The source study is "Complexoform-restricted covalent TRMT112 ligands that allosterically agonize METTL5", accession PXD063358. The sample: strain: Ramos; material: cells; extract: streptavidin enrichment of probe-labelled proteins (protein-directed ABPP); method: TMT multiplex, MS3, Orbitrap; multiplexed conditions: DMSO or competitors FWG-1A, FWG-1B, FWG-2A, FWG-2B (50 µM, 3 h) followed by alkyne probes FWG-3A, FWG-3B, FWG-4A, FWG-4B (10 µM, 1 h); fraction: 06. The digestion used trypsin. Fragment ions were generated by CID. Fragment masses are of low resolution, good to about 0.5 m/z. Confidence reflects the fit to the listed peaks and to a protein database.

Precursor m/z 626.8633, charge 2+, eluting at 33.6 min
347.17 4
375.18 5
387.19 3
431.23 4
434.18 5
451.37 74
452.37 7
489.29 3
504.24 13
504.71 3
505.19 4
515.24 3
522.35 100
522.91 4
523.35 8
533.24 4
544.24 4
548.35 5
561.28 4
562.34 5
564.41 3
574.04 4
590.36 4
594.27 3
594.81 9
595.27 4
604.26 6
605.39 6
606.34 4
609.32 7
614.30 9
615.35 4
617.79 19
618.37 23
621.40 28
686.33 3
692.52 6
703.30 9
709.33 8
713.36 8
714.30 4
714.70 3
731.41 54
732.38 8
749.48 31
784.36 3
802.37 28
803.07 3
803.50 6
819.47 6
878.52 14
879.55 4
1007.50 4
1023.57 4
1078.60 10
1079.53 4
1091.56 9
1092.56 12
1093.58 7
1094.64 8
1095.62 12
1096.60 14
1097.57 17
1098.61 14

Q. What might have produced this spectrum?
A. FGAVEGAVAK(tmtpro) (confident, 99%)

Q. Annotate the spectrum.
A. 347.17 -> a4, 375.18 -> b4, 451.37 -> y1, 452.37 -> y1 13C, 489.29 -> y7++, 504.24 -> b5, 522.35 -> y2, 533.24 -> a6, 561.28 -> b6, 614.30 -> b7-H2O, 615.35 -> b7-H2O 13C, 617.79 -> parent-H2O++, 621.40 -> y3, 692.52 -> y4, 713.36 -> b8-H2O, 714.30 -> b8-H2O 13C, 731.41 -> b8, 749.48 -> y5, 784.36 -> b9-H2O, 802.37 -> b9, 878.52 -> y6, 879.55 -> y6 13C

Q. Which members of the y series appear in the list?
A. y1, y2, y3, y4, y5, y6 and y7.